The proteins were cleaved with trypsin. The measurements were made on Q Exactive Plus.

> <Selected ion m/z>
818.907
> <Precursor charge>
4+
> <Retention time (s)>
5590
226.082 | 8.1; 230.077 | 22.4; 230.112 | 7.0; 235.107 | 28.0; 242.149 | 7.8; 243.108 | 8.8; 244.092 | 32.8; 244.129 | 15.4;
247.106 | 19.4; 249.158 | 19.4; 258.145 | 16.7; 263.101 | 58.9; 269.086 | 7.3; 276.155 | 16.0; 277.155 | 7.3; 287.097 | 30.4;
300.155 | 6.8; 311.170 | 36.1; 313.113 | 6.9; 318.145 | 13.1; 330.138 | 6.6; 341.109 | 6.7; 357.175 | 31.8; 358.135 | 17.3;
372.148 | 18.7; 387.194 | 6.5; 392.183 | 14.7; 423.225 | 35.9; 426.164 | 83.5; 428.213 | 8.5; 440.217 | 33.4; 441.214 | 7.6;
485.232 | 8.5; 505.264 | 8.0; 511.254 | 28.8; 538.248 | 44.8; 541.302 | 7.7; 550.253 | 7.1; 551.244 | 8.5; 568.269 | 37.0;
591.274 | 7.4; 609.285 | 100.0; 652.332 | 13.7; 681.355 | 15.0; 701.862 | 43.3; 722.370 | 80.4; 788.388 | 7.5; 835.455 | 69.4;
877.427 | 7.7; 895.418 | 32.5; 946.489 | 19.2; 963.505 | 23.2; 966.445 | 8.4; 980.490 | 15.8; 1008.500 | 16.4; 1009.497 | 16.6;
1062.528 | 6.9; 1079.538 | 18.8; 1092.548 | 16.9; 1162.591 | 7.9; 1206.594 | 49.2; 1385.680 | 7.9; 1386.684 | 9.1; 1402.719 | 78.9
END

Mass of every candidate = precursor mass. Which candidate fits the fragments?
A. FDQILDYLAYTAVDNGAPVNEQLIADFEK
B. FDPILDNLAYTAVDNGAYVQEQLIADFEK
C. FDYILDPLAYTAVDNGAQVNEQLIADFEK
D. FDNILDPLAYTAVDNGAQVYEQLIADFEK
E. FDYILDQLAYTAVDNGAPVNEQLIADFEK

E
Ion matches (b and y): 15 for A, 10 for B, 12 for C, 10 for D and 17 for E.

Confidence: near certain
Fragment matches:
ion	m/z
y2+ +EK	276.16
y3+ +F	423.23
y4+ +D	538.25
y5+ +A	609.29
y6+ +I	722.37
y7+ +L	835.46
y8+ +Q	963.51
y9+ +E	1092.55
y10+ +N	1206.59
y12+ +PV	1402.72
y12++	701.86
b2+ +FD	263.10
b3+ +Y	426.16
b5+ +IL	652.33
b7+ +DQ	895.42
b8+ +L	1008.50
b9+ +A	1079.54
y2-H2O+	258.15
y5-H2O+	591.27
y8-NH3+	946.49
y12-NH3+	1385.68
a2+	235.11
int DN	230.08
int QL	242.15
int NGA	243.11
int DQ	244.09
int YI-CO	249.16
int YI	277.16
int DNG	287.10
int IAD	300.16
int PVN	311.17
int LDQ	357.18
int DNGA	358.14
int NEQ	372.15
int DYI	392.18
int DQLA	428.21
int NEQL	485.23
int DYIL	505.26
int PVNEQ	568.27
int PVNEQL	681.36
b8+ 13C	1009.50
y12-NH3+ 13C	1386.68